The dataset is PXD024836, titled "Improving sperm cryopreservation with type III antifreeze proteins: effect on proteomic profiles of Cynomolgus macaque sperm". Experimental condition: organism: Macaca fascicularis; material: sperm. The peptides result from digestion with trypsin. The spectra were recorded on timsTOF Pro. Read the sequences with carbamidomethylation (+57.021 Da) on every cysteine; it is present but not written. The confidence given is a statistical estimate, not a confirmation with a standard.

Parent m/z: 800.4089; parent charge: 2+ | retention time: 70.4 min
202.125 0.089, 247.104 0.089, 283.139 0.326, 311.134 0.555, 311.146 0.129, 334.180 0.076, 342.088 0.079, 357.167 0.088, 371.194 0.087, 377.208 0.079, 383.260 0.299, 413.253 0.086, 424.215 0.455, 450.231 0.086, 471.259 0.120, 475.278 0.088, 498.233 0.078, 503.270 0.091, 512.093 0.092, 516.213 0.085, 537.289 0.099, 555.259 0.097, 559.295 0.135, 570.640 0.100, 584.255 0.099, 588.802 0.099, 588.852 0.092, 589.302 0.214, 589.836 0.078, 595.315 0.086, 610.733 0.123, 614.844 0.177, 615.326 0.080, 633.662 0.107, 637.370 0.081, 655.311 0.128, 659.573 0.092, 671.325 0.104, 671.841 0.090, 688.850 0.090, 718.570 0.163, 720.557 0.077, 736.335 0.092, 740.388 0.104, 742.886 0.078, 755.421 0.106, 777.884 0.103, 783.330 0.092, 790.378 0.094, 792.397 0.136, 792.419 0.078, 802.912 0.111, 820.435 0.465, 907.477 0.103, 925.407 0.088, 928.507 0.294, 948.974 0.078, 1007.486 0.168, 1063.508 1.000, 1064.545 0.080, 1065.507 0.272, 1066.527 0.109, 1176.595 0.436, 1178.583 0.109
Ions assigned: y10 1063.508; b2 311.134; y7 820.435; b3 424.215; y11 1176.595; a2 283.139; y11++ 588.802; y5 595.315
Match: YFILGADPQFGLMK [0.60]; else something else [0.40]
Precursor neutral mass: 1598.803 Da